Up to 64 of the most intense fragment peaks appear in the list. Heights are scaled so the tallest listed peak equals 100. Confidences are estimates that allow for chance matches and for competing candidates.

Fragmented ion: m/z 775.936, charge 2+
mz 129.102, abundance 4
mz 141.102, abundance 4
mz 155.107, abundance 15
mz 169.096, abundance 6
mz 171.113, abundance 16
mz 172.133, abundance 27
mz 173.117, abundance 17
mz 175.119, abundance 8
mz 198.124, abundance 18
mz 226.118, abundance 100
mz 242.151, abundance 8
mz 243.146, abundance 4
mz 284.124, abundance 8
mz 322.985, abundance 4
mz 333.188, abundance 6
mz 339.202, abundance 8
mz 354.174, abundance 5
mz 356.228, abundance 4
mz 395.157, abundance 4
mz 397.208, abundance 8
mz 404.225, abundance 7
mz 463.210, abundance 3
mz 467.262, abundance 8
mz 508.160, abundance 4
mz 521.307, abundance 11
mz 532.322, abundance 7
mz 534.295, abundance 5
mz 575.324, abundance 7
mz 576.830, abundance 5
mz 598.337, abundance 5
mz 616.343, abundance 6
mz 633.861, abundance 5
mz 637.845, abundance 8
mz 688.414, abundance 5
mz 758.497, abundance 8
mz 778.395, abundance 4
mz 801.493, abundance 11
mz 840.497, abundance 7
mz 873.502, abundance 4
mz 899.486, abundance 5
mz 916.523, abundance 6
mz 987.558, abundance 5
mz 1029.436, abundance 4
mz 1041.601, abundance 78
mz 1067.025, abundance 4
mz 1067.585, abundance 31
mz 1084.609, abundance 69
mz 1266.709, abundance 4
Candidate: IGAPQPADIIK(+43.01)ASAR
Confidence in the match: 90%
PTMs: carbamylation on K11
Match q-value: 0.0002
Protein: RNA helicase (PTSG_07169, F2UE95)
Position in protein: 490-504
Protein's organism: Salpingoeca rosetta
Neutral mass: 1549.857 Da
Fragment matches:
mz 129.102, abundance 4, ion ?
mz 141.102, abundance 4, ion ?
mz 155.107, abundance 15, ion ?
mz 169.096, abundance 6, ion ?
mz 171.113, abundance 16, ion b2
mz 172.133, abundance 27, ion ?
mz 173.117, abundance 17, ion ?
mz 175.119, abundance 8, ion y1
mz 198.124, abundance 18, ion ?
mz 226.118, abundance 100, ion internal-GAP
mz 242.151, abundance 8, ion b3
mz 243.146, abundance 4, ion ?
mz 284.124, abundance 8, ion internal-PAD
mz 322.985, abundance 4, ion ?
mz 333.188, abundance 6, ion y3
mz 339.202, abundance 8, ion b4
mz 354.174, abundance 5, ion internal-GAPQ
mz 356.228, abundance 4, ion internal-IK(+43.01)A
mz 395.157, abundance 4, ion ?
mz 397.208, abundance 8, ion internal-PADI
mz 404.225, abundance 7, ion y4
mz 463.210, abundance 3, ion ?
mz 467.262, abundance 8, ion b5
mz 508.160, abundance 4, ion ?
mz 521.307, abundance 11, ion ?
mz 532.322, abundance 7, ion ?
mz 534.295, abundance 5, ion y10-NH3²⁺
mz 575.324, abundance 7, ion y5
mz 576.830, abundance 5, ion ?
mz 598.337, abundance 5, ion ?
mz 616.343, abundance 6, ion ?
mz 633.861, abundance 5, ion ?
mz 637.845, abundance 8, ion ?
mz 688.414, abundance 5, ion y6
mz 758.497, abundance 8, ion ?
mz 778.395, abundance 4, ion ?
mz 801.493, abundance 11, ion y7
mz 840.497, abundance 7, ion ?
mz 873.502, abundance 4, ion ?
mz 899.486, abundance 5, ion y8-NH3
mz 916.523, abundance 6, ion y8
mz 987.558, abundance 5, ion y9
mz 1029.436, abundance 4, ion ?
mz 1041.601, abundance 78, ion ?
mz 1067.025, abundance 4, ion ?
mz 1067.585, abundance 31, ion y10-NH3
mz 1084.609, abundance 69, ion y10
mz 1266.709, abundance 4, ion ?

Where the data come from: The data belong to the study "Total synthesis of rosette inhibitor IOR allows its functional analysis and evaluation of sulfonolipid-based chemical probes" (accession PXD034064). The proteins underwent trypsin digestion.